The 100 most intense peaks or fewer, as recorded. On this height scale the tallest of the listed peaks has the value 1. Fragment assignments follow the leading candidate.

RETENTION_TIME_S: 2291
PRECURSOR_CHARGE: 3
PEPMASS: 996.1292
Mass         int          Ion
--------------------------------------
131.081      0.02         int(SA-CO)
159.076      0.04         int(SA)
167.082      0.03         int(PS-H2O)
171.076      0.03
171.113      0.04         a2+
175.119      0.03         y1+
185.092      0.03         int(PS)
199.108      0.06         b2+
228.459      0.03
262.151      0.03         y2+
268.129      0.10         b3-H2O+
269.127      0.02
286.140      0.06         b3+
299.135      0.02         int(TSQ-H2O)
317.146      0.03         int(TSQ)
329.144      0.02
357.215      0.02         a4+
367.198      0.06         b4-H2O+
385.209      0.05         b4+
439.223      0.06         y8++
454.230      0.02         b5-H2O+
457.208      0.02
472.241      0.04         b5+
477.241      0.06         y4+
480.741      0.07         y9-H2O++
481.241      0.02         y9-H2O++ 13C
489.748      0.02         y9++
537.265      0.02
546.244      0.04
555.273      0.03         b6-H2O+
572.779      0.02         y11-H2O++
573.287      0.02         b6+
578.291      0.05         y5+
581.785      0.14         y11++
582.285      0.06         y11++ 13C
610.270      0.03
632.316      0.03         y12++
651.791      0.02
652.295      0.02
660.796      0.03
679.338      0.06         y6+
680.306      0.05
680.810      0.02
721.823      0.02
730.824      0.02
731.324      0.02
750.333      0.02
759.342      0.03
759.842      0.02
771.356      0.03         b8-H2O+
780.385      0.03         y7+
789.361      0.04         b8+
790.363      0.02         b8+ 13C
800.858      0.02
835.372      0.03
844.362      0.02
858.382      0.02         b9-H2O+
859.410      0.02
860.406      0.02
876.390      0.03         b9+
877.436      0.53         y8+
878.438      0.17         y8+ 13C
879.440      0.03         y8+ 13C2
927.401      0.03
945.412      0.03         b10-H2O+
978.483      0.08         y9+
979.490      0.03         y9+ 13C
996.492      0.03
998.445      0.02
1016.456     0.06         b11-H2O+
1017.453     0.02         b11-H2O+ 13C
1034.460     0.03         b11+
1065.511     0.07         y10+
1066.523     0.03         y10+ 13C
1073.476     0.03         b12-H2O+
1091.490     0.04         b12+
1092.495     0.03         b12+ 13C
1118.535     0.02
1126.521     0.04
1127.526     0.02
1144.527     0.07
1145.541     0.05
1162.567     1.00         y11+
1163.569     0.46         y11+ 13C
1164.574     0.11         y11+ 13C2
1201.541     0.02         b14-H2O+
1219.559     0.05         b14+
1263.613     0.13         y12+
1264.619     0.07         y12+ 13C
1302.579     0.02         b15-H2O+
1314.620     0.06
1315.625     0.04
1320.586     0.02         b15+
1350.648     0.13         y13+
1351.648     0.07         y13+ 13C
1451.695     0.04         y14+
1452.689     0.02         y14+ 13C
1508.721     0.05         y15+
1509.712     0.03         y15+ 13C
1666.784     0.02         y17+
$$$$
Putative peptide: TPSVSTSESSAGAGTGTGTSTPSTPTTTSQSR
Probability correct: 99%
Close rivals: none in contention
Formula: C117H196N36O55 | Monoisotopic mass: 2985.3647 Da | Error: +0.4 ppm | Share of listed intensity explained: 83% | Protein: Zinc finger protein 362 (ZNF362, Q5T0B9) | Species: Homo sapiens

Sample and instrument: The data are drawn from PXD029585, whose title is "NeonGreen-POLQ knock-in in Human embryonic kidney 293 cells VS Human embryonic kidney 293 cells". The sample was sourced from Homo sapiens. The sample: strain: HEK-293T; material: nuclear extract; extract: mNeonGreen-Trap immunoprecipitation. The proteins were cleaved with trypsin. Precursors were fragmented using HCD; instrument: Orbitrap Exploris 480.